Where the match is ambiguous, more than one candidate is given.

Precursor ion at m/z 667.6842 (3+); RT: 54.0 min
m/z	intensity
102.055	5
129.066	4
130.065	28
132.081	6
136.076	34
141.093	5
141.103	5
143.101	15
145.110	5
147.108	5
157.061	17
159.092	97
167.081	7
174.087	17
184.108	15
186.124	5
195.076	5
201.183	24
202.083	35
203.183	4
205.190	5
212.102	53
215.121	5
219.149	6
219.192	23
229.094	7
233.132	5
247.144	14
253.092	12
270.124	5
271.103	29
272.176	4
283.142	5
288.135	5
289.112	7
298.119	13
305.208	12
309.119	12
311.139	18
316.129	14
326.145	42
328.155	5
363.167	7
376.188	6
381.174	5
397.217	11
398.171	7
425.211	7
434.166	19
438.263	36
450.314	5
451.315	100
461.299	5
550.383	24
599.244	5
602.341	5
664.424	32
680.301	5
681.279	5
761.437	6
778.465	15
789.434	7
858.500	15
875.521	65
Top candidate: NSSYFVEWIPNNVK(+304.21) (confidence 0.99)
Modified residues: an iTRAQ 8-plex tag on K14
Calculated mass: 2000.0310 Da
Error: -0.1 ppm
Share of listed intensity explained: 75%
Cleavages seen: 8 of 13
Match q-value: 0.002
Order not fixed by the main ion series: N1-S2, Y4-F5, V6-I9
Fragment annotation:
102.055	5	E immonium
129.066	4	?
130.065	28	?
132.081	6	?
136.076	34	Y immonium
141.093	5	?
141.103	5	?
143.101	15	?
145.110	5	?
147.108	5	?
157.061	17	?
159.092	97	W immonium
167.081	7	?
174.087	17	a2
184.108	15	internal PN-CO
186.124	5	?
195.076	5	?
201.183	24	?
202.083	35	b2
203.183	4	?
205.190	5	?
212.102	53	internal PN
215.121	5	?
219.149	6	internal FV-CO
219.192	23	?
229.094	7	internal NN
233.132	5	?
247.144	14	internal FV
253.092	12	?
270.124	5	?
271.103	29	b3-H2O
272.176	4	?
283.142	5	internal YF-CO
288.135	5	?
289.112	7	b3
298.119	13	internal EW-H2O
305.208	12	whole tag
309.119	12	?
311.139	18	internal YF
316.129	14	internal EW
326.145	42	internal PNN
328.155	5	?
363.167	7	?
376.188	6	?
381.174	5	?
397.217	11	internal WIP
398.171	7	internal SYF
425.211	7	internal PNNV
434.166	19	b4-H2O
438.263	36	y5++
450.314	5	?
451.315	100	y1
461.299	5	?
550.383	24	y2
599.244	5	b5
602.341	5	?
664.424	32	y3
680.301	5	b6-H2O
681.279	5	b6-NH3
761.437	6	y4-NH3
778.465	15	y4
789.434	7	?
858.500	15	y5-NH3
875.521	65	y5

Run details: Protein cleavage by trypsin. The instrument was Q Exactive.